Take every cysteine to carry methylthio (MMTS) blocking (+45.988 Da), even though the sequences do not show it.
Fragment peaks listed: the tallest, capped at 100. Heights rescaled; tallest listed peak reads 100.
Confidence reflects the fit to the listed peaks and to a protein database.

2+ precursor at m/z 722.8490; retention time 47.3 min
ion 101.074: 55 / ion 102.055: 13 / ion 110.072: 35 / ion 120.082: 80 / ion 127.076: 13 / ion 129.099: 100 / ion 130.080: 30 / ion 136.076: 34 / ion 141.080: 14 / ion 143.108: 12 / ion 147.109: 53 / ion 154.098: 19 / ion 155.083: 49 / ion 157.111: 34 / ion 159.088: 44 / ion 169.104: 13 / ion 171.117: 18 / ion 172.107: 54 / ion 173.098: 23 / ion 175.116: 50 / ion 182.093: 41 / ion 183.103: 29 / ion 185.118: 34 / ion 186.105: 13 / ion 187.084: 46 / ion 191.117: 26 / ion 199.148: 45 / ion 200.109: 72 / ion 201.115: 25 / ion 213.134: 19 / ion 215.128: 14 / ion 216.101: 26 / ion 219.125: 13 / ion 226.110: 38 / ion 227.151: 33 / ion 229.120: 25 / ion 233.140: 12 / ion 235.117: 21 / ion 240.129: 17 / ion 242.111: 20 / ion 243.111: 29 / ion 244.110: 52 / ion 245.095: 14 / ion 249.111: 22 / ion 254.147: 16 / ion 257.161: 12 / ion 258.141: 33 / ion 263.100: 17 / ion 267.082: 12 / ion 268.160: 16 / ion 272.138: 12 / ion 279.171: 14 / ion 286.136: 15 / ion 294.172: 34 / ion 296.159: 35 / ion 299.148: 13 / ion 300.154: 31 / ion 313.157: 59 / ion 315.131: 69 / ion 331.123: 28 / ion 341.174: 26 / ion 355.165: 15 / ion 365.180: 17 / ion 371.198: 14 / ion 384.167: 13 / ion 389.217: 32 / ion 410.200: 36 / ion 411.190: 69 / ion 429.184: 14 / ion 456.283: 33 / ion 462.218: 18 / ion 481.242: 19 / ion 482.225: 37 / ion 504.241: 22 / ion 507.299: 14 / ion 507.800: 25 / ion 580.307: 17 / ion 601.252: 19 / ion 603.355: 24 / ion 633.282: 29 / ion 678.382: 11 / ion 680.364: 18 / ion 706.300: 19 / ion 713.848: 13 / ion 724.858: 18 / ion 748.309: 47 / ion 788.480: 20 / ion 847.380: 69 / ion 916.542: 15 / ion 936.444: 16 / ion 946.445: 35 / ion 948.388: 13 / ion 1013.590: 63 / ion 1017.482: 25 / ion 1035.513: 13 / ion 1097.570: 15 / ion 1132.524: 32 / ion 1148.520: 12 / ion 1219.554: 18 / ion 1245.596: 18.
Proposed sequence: QALDAVVDEDNQK 0.99
Molecular formula: C59H97N17O25; Monoisotopic mass: 1443.6842 Da; Precursor error: -0.5 ppm; Cleavages seen: 8 of 12; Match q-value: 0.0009; Measured neutral mass: 1443.683 Da; Residues the ladder does not order: Q1-A2, L3-D4, N11-K13
Marked peaks:
102.06	immonium E
172.11	a2
182.09	b2-H2O
257.16	y2-H2O
258.14	y2-NH3
296.16	b3-NH3
300.15	internal ALD
389.22	y3
410.20	b4-H2O
411.19	b4-NH3
481.24	b5-H2O
482.23	b5-NH3
504.24	y4
580.31	b6-H2O
633.28	y5
680.36	b7-NH3
713.85	parent-H2O++
748.31	y6
847.38	y7
946.45	y8
1017.48	y9
1245.60	y11

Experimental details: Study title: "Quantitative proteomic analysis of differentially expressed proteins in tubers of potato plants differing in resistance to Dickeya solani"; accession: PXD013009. Source organism: Solanum tuberosum. The protease here was trypsin. The mass spectrometer used for acquisition was Q Exactive.